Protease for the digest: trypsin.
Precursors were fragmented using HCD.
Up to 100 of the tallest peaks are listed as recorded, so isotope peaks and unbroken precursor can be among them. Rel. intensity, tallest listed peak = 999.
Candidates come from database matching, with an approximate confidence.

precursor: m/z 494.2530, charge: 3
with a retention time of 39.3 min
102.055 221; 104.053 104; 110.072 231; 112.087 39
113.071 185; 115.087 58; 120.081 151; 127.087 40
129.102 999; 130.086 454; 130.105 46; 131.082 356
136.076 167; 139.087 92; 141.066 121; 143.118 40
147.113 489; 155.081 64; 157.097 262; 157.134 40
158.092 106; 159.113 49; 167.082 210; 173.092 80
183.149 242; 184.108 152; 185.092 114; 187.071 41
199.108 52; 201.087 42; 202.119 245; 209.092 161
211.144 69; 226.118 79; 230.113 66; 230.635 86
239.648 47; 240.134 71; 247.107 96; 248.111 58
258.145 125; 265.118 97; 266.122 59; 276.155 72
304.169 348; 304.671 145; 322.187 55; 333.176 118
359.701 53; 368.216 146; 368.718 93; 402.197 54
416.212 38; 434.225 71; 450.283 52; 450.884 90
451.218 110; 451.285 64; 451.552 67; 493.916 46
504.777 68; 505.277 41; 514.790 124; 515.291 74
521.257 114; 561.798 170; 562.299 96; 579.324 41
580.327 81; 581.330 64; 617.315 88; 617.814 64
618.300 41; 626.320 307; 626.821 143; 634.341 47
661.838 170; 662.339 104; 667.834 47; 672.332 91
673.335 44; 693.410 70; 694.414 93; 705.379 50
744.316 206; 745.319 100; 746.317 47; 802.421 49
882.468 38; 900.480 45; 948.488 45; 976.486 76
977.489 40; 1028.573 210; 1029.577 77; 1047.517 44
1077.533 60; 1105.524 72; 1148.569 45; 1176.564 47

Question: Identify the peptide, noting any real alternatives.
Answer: (cam)-TAENFRALSTGEK, probability 0.90

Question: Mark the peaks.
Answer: y_1 (147.113); y_2 (276.155); y_3 (333.176); y_4 (434.225); y_5 (521.257); y_6 (634.341); y_7 (705.379); y_9++ (504.777); y_10++ (561.798); y_11++ (626.320); y_12++ (661.838); b_2 (230.113); b_9 (1047.517); b_10 (1148.569); y_1-H2O (129.102); y_1-NH3 (130.086); y_2-H2O (258.145); y_4-H2O (416.212); y_6-NH3 (617.315); a_1 (131.082); a_2 (202.119); immonium E (102.055); immonium R-NH3 (112.087); immonium F (120.081); y_1-H2O iso1 (130.105); y_9++ iso1 (505.277); y_10++ iso1 (562.299); y_11++ iso1 (626.821); y_12++ iso1 (662.339)

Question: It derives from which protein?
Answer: Peptidyl-prolyl cis-trans isomerase A (Ppia, P17742), residues 32 to 44.

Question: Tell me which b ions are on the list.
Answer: b2, b9 and b10.

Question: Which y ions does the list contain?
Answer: y1, y2, y3, y4, y5, y6, y7, y9, y10, y11 and y12.